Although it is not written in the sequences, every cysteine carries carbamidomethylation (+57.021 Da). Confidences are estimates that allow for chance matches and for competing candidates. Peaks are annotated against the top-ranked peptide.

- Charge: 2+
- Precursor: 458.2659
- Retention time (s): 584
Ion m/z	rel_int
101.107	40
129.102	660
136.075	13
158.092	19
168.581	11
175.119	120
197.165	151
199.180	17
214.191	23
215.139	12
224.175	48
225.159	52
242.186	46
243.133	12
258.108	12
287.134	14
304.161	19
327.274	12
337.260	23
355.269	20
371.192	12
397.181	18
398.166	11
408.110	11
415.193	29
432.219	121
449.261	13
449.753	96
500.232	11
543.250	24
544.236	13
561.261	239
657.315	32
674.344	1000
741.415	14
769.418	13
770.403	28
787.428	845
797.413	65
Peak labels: 674.34 (y5), 787.43 (y6), 561.26 (y4), 432.22 (y3), 175.12 (y1), 449.75 (prec-NH3²⁺), 225.16 (b2-NH3), 224.18 (b2-H2O), 242.19 (b2), 101.11 (a1), 657.32 (y5-NH3), 415.19 (y3-NH3), 770.40 (y6-NH3), 543.25 (y4-H2O), 214.19 (a2), 337.26 (b3-H2O), 355.27 (b3), 304.16 (y2), 158.09 (y1-NH3), 287.13 (y2-NH3), 741.42 (b6), 544.24 (y4-NH3), 769.42 (y6-H2O), 449.26 (prec-H2O²⁺), 258.11 (EQ internal), 243.13 (LE internal), 327.27 (a3), 371.19 (LEQ internal), 215.14 (LE-CO internal), 500.23 (LEQE internal)
Leading candidate: KLLEQER
Probability: 99%
Lower-ranked matches: none
Modified residues: none | Chemical formula: C39H70N12O13 | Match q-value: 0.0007 | Measured neutral mass: 914.517 Da

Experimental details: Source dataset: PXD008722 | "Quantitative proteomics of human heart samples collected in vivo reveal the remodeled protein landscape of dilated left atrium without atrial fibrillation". Biological source: Homo sapiens. Recorded for this sample: material: right atrium biopsy; clinical group: mitral valve regurgitation; fraction: 2. The peptides come from proteins digested with trypsin. Which instrument and fragmentation? Q Exactive and HCD.